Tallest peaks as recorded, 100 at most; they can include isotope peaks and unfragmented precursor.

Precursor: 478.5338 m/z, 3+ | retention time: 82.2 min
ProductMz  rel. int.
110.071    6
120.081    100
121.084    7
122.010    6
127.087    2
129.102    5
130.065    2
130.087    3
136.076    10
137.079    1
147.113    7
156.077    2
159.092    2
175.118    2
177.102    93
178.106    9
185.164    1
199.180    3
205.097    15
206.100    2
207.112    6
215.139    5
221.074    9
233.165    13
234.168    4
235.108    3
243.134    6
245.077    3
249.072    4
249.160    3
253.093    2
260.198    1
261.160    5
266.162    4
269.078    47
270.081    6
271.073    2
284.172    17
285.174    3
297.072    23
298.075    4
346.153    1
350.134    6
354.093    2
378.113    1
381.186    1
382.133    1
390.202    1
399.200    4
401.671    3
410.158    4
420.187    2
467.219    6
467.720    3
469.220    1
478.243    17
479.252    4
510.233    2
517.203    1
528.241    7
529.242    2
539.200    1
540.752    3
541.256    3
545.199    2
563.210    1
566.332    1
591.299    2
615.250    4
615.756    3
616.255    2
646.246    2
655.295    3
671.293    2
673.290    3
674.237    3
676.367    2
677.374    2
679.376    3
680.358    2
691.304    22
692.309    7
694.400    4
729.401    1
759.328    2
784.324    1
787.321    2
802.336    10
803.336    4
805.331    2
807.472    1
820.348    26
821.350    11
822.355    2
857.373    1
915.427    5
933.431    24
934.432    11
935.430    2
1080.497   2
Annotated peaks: 147.113 y1 +K, 284.172 y2 +H, 399.200 y3 +D, 528.241 y4 +E, 691.304 y5 +Y, 346.153 y5++, 820.348 y6 +E, 933.431 y7 +L, 467.219 y7++, 1080.497 y8 +F, 540.752 y8++, 615.250 y9++ +C[+45.9877], 205.097 b2 +GF, 354.093 b3 +C[+45.9877], 129.102 y1-H2O, 130.087 y1-NH3, 266.162 y2-H2O, 381.186 y3-H2O, 510.233 y4-H2O, 673.290 y5-H2O, 802.336 y6-H2O, 401.671 y6-H2O++, 915.427 y7-H2O, 177.102 a2, 215.139 int(LE-CO), 233.165 int(FL-CO), 243.134 int(LE), 245.077 int(ED), 253.093 int(DH), 261.160 int(FL), 269.078 int(FC[+45.9877]-CO), 297.072 int(FC[+45.9877]), 382.133 int(EDH), 390.202 int(FLE), 410.158 int(C[+45.9877]FL), 539.200 int(C[+45.9877]FLE), 545.199 int(YEDH), 110.071 Imm-H, 120.081 Imm-F, 136.076 Imm-Y, 121.084 Imm-F isotope, 137.079 Imm-Y isotope, 178.106 a2 isotope, 206.100 b2 isotope, 234.168 int(FL-CO) isotope, 270.081 int(FC[+45.9877]-CO) isotope, 285.174 y2 isotope, 298.075 int(FC[+45.9877]) isotope, 467.720 y7++ isotope, 529.242 y4 isotope, 541.256 y8++ isotope, 615.756 y9++ isotope, 616.255 y9++ 2nd isotope, 692.309 y5 isotope, 803.336 y6-H2O isotope, 821.350 y6 isotope, 822.355 y6 2nd isotope, 934.432 y7 isotope, 935.430 y7 2nd isotope
Call: GFC[+45.9877]FLEYEDHK, probability 99%
PTMs: methylthio (MMTS) blocking on C3
Bond coverage: 9 of 10
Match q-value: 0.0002
Precursor neutral mass: 1432.580 Da

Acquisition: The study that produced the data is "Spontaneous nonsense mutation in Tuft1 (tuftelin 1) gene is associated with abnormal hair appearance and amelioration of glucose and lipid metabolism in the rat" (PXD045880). Sample from Rattus norvegicus. Experimental condition: strain: BXH6 recombinant inbred; material: liver; genotype: wild type. Protease for the digest: trypsin. Precursors were fragmented using HCD; instrument: Orbitrap Exploris 480.